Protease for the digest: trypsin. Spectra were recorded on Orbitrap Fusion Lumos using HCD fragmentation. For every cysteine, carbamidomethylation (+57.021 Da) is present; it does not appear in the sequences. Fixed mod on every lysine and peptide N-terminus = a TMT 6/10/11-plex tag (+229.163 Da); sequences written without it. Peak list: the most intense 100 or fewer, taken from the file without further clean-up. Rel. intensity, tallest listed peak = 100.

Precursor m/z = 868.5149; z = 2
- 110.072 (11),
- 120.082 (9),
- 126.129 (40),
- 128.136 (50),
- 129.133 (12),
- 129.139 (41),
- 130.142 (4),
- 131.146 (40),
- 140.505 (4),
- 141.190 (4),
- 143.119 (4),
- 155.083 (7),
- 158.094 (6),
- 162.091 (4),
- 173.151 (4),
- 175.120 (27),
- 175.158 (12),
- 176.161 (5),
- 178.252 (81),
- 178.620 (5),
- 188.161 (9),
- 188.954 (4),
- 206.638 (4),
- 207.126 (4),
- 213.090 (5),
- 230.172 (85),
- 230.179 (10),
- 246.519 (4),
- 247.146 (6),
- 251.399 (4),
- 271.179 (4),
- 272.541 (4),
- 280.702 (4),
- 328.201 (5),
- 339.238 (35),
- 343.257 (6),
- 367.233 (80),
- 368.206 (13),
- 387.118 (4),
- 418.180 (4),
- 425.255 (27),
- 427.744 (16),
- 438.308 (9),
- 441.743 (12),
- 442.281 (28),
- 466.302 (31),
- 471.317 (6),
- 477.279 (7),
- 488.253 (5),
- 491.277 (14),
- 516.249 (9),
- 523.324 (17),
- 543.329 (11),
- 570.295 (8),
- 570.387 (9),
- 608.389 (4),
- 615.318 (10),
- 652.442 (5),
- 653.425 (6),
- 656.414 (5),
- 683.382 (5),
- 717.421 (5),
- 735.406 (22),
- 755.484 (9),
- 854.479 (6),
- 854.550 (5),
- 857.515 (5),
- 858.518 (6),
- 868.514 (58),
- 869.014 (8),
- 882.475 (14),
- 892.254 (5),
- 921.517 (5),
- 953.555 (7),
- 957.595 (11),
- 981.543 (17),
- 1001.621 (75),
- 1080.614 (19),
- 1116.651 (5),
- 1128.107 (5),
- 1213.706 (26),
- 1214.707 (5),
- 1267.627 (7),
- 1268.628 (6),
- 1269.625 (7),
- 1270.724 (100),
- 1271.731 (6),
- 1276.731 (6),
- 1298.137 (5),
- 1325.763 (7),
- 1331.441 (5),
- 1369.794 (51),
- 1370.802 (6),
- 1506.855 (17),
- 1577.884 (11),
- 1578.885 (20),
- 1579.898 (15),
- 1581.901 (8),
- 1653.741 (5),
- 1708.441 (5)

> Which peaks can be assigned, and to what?
y(12) 1270.724
cleaved tag 230.172
b(1) 367.233
y(9) 1001.621
p++ 868.514
y(13) 1369.794
reporter ion 128.136
reporter ion 129.139
reporter ion 126.129
reporter ion 131.146
a(1) 339.238
b(2) 466.302
y(4) 442.281
y(1) 175.120
y(4)-NH3 425.255
y(11) 1213.706
b(5) 735.406
b(8) 1080.614
b(3) 523.324
b(7) 981.543
b(7)++ 491.277
b(6) 882.475
reporter ion 129.133
y(5) 543.329
imm(H) 110.072
imm(F) 120.082
a(2) 438.308
y(7) 755.484
p++ isotope 869.014
a(7) 953.555
int(GP) 155.083
a(6) 854.479
y(12) isotope 1271.731
b(10)-H2O 1276.731
y(13) isotope 1370.802
y(1)-NH3 158.094
int(FV) 247.146
y(10) 1116.651
y(8) 854.550
y(3)-NH3 328.201
y(11) isotope 1214.707
y(6) 656.414
int(PD) 213.090
y(2)-NH3 271.179
reporter ion 130.142

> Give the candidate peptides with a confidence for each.
1) HVGPDFVVITPGIR | 0.99